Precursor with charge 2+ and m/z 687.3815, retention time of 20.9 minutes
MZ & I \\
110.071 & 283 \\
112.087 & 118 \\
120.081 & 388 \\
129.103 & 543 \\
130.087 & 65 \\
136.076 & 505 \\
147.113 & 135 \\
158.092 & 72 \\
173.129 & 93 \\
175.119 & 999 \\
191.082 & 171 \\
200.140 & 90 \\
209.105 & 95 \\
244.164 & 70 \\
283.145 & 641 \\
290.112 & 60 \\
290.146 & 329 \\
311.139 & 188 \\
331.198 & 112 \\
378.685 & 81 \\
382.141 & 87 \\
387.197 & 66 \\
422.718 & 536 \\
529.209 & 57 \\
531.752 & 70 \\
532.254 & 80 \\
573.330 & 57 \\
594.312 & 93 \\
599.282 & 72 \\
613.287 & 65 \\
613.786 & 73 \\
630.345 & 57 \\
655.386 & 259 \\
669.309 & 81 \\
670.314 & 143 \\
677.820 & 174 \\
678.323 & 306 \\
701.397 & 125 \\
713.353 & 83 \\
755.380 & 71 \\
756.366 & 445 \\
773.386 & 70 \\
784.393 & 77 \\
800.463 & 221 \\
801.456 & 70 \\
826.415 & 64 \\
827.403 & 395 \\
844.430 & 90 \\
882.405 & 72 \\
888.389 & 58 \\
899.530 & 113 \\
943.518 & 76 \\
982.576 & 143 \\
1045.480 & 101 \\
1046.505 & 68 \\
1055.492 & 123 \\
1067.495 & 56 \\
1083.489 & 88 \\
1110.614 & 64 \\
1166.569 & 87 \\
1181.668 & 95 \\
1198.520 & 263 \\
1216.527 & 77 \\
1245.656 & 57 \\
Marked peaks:
* 175.119 = y(1) +R
* 573.330 = y(5)
* 701.397 = y(6) +Q
* 800.463 = y(7) +V
* 899.530 = y(8) +V
* 1245.656 = y(11) +AQM(ox)
* 200.140 = b(2) +KA
* 158.092 = y(1)-NH3
* 1181.668 = y(11)-CH4SO
* 784.393 = b(7)-NH3
* 655.386 = p-CH4SO²⁺
* 112.087 = imm(R-NH3)
Peptide: KAQM(ox)VVQVEAVR
Posterior probability: 99%
Modifications: oxidation on M4 | Elemental formula: C58H104N18O18S | Theoretical neutral mass: 1372.7497 Da | Matched intensity: 22% | Bonds covered: 7 of 11 | Measured neutral mass: 1372.748 Da | Order not fixed by the main ion series: Q3-M4, V8-V11

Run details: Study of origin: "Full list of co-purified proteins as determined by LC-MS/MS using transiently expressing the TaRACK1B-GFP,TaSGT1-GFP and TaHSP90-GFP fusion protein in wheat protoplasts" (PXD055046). Sample organism: Triticum aestivum. Recorded for this sample: material: protoplasts; genotype: transient expression of TaSGT1-GFP; treatment: bait TaSGT1-GFP; time: 16 h after transfection; extract: immunoprecipitation eluate. Protease used: trypsin. Method used for fragmentation: HCD.